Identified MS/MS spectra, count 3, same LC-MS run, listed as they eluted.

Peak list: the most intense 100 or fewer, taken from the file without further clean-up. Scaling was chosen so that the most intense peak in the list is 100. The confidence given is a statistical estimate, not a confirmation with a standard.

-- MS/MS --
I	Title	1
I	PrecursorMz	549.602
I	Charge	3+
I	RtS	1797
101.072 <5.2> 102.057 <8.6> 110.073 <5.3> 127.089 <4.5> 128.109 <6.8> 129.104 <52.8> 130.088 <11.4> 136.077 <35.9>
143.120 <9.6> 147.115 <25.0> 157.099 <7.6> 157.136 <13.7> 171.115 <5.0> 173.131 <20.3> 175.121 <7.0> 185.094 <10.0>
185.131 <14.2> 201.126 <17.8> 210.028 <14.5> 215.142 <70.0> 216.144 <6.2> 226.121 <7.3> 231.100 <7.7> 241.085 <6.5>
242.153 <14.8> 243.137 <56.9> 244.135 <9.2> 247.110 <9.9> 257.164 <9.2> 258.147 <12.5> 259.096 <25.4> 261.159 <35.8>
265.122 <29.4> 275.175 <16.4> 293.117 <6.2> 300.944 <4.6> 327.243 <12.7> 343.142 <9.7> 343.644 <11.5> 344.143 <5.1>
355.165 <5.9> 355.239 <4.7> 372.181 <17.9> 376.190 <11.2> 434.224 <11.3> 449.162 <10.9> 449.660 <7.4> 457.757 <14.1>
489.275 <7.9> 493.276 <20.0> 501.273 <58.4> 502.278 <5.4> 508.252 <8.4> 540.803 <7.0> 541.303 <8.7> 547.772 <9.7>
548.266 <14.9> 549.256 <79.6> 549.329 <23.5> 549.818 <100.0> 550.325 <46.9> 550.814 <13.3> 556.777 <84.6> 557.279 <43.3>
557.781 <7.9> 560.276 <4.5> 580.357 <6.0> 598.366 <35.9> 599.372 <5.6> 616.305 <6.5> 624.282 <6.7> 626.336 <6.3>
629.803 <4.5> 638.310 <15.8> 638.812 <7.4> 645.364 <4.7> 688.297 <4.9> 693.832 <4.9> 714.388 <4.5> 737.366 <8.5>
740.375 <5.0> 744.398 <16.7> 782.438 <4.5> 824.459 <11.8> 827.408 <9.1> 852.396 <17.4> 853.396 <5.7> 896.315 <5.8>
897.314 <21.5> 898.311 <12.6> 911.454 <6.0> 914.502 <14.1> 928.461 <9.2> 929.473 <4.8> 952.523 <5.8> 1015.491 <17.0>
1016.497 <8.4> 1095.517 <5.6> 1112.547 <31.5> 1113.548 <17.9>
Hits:
1. IEEYPSTSNHIDNK, probability 99%
Mods: none | Explained intensity: 40% | Neutral mass: 1645.784 Da
Ion assignments:
102.057,E immonium
110.073,H immonium
129.104,y1-H2O
130.088,y1-NH3
136.077,Y immonium
147.115,y1
215.142,a2
216.144,a2 M+1
243.137,b2
244.135,y2-NH3
261.159,y2
372.181,b3
376.190,y3
489.275,y4
508.252,y9++
547.772,y10-H2O++
556.777,y10++
557.279,y10++ M+1
557.781,y10++ M+2
624.282,PSTSNH internal
626.336,y5
629.803,y11-NH3++
638.310,y11++
638.812,y11++ M+1
740.375,y6
827.408,y7
928.461,y8
1015.491,y9
1016.497,y9 M+1
1095.517,y10-NH3
1112.547,y10
1113.548,y10 M+1
Likely co-fragmented peptide: LAGIKDPEQK, charge 2, m/z 549.82; its peaks: b2 185.131, b3 242.153, y2 275.175, b4 355.239, y4 501.273, b6 598.366, y5 616.305, y6 744.398, b8 824.459, y8 914.502, b9 952.523

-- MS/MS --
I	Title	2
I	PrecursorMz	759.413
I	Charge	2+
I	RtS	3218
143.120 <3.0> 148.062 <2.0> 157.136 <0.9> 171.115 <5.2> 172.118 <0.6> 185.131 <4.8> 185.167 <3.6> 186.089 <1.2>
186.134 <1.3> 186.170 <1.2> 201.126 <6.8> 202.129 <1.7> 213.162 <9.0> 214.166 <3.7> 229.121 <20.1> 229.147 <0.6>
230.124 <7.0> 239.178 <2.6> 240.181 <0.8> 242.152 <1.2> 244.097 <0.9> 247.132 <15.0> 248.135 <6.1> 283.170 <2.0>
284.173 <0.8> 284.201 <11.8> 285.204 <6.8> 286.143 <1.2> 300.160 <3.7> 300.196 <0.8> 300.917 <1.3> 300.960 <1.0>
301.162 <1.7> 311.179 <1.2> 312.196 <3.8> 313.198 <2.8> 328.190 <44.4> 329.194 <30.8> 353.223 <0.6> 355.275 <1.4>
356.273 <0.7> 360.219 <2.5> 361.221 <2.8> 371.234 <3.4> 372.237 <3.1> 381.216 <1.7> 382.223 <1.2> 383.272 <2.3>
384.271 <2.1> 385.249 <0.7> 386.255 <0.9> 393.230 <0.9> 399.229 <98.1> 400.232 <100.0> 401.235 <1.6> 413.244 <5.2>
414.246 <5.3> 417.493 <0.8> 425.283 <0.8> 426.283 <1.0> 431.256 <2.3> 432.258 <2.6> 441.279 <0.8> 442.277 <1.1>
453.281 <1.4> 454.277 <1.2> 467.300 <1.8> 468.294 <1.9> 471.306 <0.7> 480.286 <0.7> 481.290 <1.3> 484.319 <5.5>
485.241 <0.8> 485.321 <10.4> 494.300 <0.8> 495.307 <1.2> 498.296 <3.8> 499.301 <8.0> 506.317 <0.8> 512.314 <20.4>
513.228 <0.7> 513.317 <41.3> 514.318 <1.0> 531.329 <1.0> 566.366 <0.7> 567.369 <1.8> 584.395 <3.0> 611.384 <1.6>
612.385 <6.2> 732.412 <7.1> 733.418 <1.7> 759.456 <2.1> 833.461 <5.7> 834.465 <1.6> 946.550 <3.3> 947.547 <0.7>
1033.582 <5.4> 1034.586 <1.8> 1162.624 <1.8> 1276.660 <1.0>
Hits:
1. GIANESLTPELAFR, probability 90%
Mods: none | Explained intensity: 7% | Neutral mass: 1516.811 Da
Ion assignments:
143.120,a2
171.115,b2
172.118,b2 M+1
242.152,b3
393.230,y3
485.241,b5
506.317,y4
732.412,y6
733.418,y6 M+1
833.461,y7
834.465,y7 M+1
946.550,y8
947.547,y8 M+1
1033.582,y9
1034.586,y9 M+1
1162.624,y10
1276.660,y11

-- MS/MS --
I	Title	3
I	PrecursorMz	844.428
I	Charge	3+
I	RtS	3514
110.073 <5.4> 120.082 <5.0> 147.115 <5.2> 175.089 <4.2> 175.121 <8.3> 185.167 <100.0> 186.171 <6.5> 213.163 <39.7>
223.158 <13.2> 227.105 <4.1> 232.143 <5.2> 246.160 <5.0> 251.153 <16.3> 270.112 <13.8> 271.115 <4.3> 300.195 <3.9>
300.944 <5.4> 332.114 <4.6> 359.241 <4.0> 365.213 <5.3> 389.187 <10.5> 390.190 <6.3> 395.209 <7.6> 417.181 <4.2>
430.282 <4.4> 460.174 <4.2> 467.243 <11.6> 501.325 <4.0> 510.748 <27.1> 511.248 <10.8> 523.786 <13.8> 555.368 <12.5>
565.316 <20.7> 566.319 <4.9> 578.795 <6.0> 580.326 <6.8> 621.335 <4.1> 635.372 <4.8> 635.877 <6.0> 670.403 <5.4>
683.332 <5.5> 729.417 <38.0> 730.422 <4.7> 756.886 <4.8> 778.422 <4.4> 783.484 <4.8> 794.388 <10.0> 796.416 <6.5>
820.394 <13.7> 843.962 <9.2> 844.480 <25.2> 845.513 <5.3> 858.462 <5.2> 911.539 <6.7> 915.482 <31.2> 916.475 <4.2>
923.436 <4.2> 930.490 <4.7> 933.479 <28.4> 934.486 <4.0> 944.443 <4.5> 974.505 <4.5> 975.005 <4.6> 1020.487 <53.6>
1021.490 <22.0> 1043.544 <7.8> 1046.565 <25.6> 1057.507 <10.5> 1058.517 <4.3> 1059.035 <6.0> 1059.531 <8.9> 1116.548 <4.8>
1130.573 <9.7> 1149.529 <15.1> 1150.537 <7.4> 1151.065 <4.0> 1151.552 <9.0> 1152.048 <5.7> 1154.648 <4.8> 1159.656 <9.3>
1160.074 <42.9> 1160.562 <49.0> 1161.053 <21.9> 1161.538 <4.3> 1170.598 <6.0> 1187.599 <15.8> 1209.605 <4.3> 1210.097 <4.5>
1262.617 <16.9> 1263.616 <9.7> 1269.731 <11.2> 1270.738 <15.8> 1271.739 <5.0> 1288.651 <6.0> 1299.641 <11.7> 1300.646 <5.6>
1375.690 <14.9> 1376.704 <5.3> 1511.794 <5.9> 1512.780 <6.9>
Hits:
1. LVSDEQLFSHILEPENDGIYGR, probability 99%
Mods: none | Explained intensity: 44% | Neutral mass: 2530.262 Da
Ion assignments:
110.073,H immonium
120.082,F immonium
175.121,y1
185.167,a2
186.171,a2 M+1
213.163,b2
223.158,HI-CO internal
227.105,EP internal
232.143,y2
251.153,HI internal
300.195,b3
332.114,SDE internal
389.187,y7-NH3++
395.209,y3
460.174,SDEQ internal
510.748,y9++
511.248,y9++ M+1
565.316,y5
566.319,y5 M+1
578.795,b10++
756.886,y13++
794.388,y7
796.416,b14-NH3++
923.436,y8
1020.487,y9
1021.490,y9 M+1
1059.035,y18++
1059.531,y18++ M+1
1116.548,y19++
1149.529,y10
1150.537,y10 M+1
1151.065,y20-H2O++
1151.552,y20-NH3++
1152.048,y20-NH3++ M+1
1209.605,y21++
1210.097,y21++ M+1
1262.617,y11
1263.616,y11 M+1
1511.794,b13

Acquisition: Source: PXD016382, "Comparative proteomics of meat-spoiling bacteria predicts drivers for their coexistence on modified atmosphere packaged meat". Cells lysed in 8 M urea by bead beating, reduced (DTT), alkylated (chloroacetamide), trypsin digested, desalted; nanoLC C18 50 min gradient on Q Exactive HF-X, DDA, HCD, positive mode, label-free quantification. Sample details: material: bacterial cells; medium: meat simulation medium; time: exponential growth phase. The protein sample was treated with trypsin for digestion. The mass spectrometer used was Q Exactive HF-X, with HCD as the fragmentation method.